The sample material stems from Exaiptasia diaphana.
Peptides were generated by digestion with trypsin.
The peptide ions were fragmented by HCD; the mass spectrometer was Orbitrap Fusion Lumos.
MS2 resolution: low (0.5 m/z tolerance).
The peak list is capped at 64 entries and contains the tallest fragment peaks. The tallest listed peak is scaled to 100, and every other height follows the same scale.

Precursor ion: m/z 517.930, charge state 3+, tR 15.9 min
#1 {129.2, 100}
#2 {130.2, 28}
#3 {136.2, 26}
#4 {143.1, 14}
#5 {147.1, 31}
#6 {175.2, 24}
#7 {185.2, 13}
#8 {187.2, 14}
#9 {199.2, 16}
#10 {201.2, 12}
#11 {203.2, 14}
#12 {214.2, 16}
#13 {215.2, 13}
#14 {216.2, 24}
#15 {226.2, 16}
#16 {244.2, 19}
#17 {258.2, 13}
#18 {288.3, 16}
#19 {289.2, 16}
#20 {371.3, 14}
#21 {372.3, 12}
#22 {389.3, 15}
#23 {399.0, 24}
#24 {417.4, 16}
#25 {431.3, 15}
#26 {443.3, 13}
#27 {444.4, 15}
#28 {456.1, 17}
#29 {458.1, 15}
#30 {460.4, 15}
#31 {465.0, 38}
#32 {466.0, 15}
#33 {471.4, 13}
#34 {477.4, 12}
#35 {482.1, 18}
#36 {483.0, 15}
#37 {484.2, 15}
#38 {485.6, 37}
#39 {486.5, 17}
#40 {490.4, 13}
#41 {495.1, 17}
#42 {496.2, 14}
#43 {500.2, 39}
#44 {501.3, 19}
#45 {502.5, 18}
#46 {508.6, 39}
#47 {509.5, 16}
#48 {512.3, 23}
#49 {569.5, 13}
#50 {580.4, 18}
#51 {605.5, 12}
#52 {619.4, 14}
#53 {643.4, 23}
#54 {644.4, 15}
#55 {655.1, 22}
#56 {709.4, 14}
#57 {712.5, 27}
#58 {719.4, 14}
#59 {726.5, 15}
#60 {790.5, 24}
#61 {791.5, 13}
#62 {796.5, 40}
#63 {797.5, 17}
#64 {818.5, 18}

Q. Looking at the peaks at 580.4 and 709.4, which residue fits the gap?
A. Gap: 129.0 | Match: glutamate (E) | Residue mass: 129.0

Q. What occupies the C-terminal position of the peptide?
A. R = arginine.

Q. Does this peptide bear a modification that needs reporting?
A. No modification to report.

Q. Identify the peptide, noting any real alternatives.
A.
1. KADVGDGISEYNKR (prob. 0.99)

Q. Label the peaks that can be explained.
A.
- 175.2: y1
- 417.4: y3
- 580.4: y4
- 709.4: y5
- 796.5: y6
- 484.2: y8++
- 619.4: y11++
- 712.5: y13++
- 471.4: b5
- 643.4: b7
- 512.3: precursor-H2O+++
- 136.2: immonium Y
- 797.5: y6 isotope

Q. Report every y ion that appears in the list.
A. y1, y3, y4, y5, y6, y8, y11 and y13.

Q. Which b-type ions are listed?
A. b5 and b7.